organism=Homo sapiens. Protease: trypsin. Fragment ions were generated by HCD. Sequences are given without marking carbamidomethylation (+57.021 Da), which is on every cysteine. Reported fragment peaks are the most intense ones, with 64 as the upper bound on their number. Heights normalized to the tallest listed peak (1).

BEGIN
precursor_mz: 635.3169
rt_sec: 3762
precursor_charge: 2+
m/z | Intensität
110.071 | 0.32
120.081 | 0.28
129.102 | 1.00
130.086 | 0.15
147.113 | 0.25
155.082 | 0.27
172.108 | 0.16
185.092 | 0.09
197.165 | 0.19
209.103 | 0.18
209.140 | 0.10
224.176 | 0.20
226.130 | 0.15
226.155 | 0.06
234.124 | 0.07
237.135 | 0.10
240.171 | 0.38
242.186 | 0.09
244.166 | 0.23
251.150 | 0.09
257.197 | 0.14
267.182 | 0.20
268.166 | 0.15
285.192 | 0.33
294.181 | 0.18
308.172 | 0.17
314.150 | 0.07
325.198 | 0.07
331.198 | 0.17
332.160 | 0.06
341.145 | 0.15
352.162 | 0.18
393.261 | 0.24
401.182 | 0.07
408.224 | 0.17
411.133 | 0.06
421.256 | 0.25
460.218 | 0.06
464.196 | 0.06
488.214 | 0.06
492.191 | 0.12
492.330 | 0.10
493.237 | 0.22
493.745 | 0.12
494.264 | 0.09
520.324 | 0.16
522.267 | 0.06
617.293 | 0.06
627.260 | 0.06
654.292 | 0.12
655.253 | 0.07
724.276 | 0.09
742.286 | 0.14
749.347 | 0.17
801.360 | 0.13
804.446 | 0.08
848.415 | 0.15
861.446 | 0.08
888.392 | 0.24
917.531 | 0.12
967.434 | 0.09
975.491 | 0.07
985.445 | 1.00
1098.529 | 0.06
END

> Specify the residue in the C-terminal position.
The residue is lysine (K).

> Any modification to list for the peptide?
Yes. Reportable: carbamylation on the N-terminus.

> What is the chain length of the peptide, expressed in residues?
10 amino acid residues.

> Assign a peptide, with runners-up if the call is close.
1. (+43.01)-KIPSFCYSPK | 99%

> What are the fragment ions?
120.08 [imm. F]; 129.10 [y1-H2O]; 130.09 [y1-NH3]; 147.11 [y1]; 172.11 [b1]; 226.16 [y2-H2O]; 244.17 [y2]; 257.20 [a2]; 267.18 [b2-H2O]; 268.17 [b2-NH3]; 285.19 [b2]; 314.15 [internal PSF-H2O]; 331.20 [y3]; 332.16 [internal PSF]; 401.18 [y6 2+]; 411.13 [internal CYS]; 492.19 [internal PSFC]; 494.26 [y4]; 654.29 [y5]; 655.25 [internal PSFCY]; 742.29 [internal PSFCYS]; 801.36 [y6]; 888.39 [y7]; 967.43 [y8-H2O]; 985.45 [y8]; 1098.53 [y9]